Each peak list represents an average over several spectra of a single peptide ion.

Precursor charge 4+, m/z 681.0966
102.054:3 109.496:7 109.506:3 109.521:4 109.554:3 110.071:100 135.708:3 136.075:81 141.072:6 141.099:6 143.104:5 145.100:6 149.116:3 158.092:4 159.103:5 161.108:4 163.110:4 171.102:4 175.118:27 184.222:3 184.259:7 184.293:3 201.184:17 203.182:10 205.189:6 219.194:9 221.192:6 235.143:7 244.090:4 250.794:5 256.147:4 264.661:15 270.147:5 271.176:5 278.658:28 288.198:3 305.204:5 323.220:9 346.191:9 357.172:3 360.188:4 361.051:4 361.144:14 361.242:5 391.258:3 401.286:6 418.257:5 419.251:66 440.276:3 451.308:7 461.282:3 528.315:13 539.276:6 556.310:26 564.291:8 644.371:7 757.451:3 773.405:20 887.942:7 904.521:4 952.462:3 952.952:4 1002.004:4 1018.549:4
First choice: [+304.2054]-NHYVEGGDAGNRENFINELIR (near certain)
Mods: an iTRAQ 8-plex tag on the N-terminus | Molecular formula: C110[13C]7H181N36[15N]O38 | Intensity explained: 66% | From protein: Large ribosomal subunit protein uL30y (RPL7B, P60040) | Species: Arabidopsis thaliana
Peak annotations: 102.054 is imm E; 110.071 is imm H; 136.075 is imm Y; 158.092 is y1-NH3; 175.118 is y1; 244.090 is int EN; 270.147 is b2-NH3^2; 271.176 is y2-NH3; 278.658 is b2^2; 288.198 is y2; 357.172 is int INE; 360.188 is b3^2; 391.258 is a1; 401.286 is y3; 419.251 is b1; 528.315 is a2; 539.276 is b2-NH3; 556.310 is b2; 644.371 is y5; 757.451 is y6; 773.405 is y13^2; 887.942 is y16^2; 904.521 is y7; 952.462 is y17^2; 952.952 is y17^2 isotope; 1002.004 is y18^2; 1018.549 is y8

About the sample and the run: Organism(s): Arabidopsis thaliana. Fragmentation method: HCD.